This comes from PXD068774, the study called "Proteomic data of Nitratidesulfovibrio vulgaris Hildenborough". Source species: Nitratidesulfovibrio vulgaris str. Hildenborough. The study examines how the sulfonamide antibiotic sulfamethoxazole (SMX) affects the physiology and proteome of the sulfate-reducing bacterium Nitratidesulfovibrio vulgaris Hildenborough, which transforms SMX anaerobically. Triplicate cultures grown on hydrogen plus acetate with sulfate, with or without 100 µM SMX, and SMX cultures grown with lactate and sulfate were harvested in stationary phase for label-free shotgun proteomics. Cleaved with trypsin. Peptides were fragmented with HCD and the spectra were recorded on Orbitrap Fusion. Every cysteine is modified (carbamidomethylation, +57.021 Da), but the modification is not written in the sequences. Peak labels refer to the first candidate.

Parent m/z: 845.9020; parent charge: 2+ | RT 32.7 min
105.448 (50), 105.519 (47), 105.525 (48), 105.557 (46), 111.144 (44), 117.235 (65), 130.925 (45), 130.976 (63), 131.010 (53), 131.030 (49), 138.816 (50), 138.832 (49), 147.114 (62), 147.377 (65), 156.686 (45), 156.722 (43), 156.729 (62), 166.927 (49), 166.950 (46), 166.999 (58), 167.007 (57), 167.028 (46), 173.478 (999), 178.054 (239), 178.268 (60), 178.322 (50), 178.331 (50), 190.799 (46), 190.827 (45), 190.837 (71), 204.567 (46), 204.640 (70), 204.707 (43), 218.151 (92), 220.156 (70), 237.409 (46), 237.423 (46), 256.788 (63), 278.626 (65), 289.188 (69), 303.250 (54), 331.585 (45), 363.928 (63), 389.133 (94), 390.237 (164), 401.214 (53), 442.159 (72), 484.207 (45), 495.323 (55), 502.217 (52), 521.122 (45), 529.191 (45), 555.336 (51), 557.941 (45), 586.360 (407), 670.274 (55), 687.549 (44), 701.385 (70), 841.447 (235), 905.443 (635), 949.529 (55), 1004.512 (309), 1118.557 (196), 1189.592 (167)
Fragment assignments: [(147.11, "y(1)"), (218.15, "y(2)"), (289.19, "y(3)"), (389.13, "int. SDGE"), (390.24, "y(4)"), (484.21, "b(5)-H2O"), (502.22, "b(5)"), (586.36, "y(6)"), (670.27, "b(7)-NH3"), (701.39, "y(7)"), (841.45, "y(9)-CH4SO"), (905.44, "y(9)"), (1004.51, "y(10)"), (1118.56, "y(11)"), (1189.59, "y(12)")]
Candidate: ISDGEANVGM[Oxidation]DPVTAAK (very strong, 99%)
Modifications: oxidation on M10; Formula: C69H115N19O28S; Monoisotopic mass: 1689.7880 Da; Intensity explained: 42%; Bond coverage: 10 of 16; Organism: Nitratidesulfovibrio vulgaris; Measured neutral mass: 1689.789 Da; Cleavage: one end was not made by the enzyme; Stretches of unproven order: I1-E5, G9-M10, P12-V13